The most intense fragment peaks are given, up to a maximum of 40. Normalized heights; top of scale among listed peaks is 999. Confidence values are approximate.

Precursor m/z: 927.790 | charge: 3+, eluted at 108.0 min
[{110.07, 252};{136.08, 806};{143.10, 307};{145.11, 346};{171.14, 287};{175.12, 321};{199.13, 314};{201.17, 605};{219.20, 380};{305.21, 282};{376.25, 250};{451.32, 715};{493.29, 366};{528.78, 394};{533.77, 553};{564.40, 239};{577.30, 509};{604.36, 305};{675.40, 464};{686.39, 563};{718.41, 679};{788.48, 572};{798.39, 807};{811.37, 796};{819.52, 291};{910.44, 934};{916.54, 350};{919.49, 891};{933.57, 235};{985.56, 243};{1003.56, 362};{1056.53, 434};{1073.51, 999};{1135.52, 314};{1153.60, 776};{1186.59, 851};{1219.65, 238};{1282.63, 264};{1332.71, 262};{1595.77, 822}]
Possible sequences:
1. (+304.21)-FEDDVYLPTDEPHGSIEASLSR - 0.90
Theoretical neutral mass: 2780.3448 Da | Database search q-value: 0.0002 | Neutral mass: 2780.348 Da
Peak assignments:
[{110.07, 252} [Imm-H];{136.08, 806} [Imm-Y];{143.10, 307} [none];{145.11, 346} [none];{171.14, 287} [none];{175.12, 321} [y1];{199.13, 314} [none];{201.17, 605} [none];{219.20, 380} [none];{305.21, 282} [tag ion];{376.25, 250} [none];{451.32, 715} [none];{493.29, 366} [none];{528.78, 394} [y10++];{533.77, 553} [none];{564.40, 239} [none];{577.30, 509} [y11++];{604.36, 305} [none];{675.40, 464} [none];{686.39, 563} [none];{718.41, 679} [none];{788.48, 572} [none];{798.39, 807} [y15++];{811.37, 796} [b4];{819.52, 291} [none];{910.44, 934} [b5];{916.54, 350} [none];{919.49, 891} [y9];{933.57, 235} [none];{985.56, 243} [none];{1003.56, 362} [none];{1056.53, 434} [y10];{1073.51, 999} [b6];{1135.52, 314} [none];{1153.60, 776} [y11];{1186.59, 851} [b7];{1219.65, 238} [none];{1282.63, 264} [y12];{1332.71, 262} [none];{1595.77, 822} [y15]]

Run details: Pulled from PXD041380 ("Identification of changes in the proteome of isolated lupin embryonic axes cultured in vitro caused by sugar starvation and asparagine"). The study's record names Lupinus albus and Lupinus mutabilis. The sample: material: embryonic axes; time: 96 h in vitro culture; medium: Heller medium. The digestion used trypsin. Instrument used: Q Exactive.